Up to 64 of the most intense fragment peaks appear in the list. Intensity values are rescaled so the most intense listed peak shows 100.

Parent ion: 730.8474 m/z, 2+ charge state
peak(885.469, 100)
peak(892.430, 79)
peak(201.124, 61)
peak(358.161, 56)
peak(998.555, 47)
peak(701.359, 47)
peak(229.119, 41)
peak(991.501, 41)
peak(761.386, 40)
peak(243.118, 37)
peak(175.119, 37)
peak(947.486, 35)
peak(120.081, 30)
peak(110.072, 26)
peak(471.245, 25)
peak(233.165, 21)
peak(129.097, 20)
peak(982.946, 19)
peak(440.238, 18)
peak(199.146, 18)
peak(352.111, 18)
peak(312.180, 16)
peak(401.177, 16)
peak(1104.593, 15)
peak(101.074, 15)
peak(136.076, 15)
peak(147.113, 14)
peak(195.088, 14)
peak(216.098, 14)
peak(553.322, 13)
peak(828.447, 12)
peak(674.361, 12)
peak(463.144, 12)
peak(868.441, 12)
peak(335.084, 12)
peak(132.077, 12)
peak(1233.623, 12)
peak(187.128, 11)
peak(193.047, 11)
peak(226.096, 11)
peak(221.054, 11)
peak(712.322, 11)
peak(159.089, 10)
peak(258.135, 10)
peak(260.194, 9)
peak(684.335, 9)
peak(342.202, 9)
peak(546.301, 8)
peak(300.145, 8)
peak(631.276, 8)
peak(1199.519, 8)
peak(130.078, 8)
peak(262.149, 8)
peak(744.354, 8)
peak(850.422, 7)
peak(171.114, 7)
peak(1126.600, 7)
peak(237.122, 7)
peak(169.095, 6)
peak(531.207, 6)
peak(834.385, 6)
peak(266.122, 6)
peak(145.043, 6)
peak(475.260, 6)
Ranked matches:
1) AC[+45.9877]NQLGQFLQHR	99%
Modified residues: methylthio (MMTS) blocking on C2
Share of listed intensity explained: 28%
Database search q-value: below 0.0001
Precursor neutral mass: 1459.680 Da
Residues the ladder does not order: A1-N3, Q7-F8
Assignments: y(7) (885.469); y(8) (998.555); y(1) (175.119); imm. F (120.081); imm. H (110.072); y(3) (440.238); y(2) (312.180); y(4) (553.322); y(6) (828.447); b(4) (463.144); y(7)-NH3 (868.441); b(3) (335.084); a(2) (193.047)
Looks chimeric with: DIELVMSQANVSR (2+, m/z 731.38): b(2) (229.119); b(3) (358.161); b(4) (471.245); y(4) (475.260); y(5) (546.301); y(6) (674.361); b(6) (701.359); y(7) (761.386); y(8) (892.430); y(9) (991.501); y(11) (1233.623)

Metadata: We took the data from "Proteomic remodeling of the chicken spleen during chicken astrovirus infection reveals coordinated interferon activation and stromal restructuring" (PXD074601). The origin of the sample is Gallus gallus. Sample conditions: strain: specific-pathogen-free White Leghorn; material: spleen; time: 4 days post-infection. Digestion enzyme: trypsin. What were the spectra measured on? Q Exactive.